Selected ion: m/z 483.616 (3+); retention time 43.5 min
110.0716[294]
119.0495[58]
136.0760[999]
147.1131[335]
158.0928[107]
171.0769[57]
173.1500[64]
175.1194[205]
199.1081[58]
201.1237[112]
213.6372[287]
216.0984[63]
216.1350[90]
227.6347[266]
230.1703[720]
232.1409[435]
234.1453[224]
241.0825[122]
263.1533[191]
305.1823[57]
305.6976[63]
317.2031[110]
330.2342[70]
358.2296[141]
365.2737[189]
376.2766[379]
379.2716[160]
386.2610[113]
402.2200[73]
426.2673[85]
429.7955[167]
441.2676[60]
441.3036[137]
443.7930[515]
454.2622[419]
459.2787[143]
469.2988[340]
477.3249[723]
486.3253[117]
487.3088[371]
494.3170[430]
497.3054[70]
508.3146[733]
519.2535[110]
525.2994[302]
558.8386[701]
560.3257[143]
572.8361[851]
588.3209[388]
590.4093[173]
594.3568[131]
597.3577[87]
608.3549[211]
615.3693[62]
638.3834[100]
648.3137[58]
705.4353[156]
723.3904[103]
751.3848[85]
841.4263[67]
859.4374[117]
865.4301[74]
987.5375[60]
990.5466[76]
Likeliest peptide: EK(tmt)QEDITK(tmt)
Probability: 0.99
Also possible: -
Explained intensity: 22% | Bond coverage: 6 of 7 | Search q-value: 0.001 | Protein: Large ribosomal subunit protein mL45 (mRpL45, Q9VCX3) | Location: 77-84 | Residues the ladder does not order: E1-K2
Peak assignments: 230.1703: tag ion | 376.2766: y1 | 469.2988: b2-H2O | 477.3249: y2 | 487.3088: b2 | 590.4093: y3 | 597.3577: b3-H2O | 615.3693: b3 | 705.4353: y4 | 841.4263: b5-H2O | 859.4374: b5

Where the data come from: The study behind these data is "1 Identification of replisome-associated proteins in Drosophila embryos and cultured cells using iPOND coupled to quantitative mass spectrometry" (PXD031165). Organism: Drosophila melanogaster. Experimental condition: extract: iPOND streptavidin pull-down of EdU-labelled nascent chromatin; multiplexed conditions: EdU pulse and thymidine chase replicates. Proteins were proteolysed with trypsin. The data were collected using HCD fragmentation.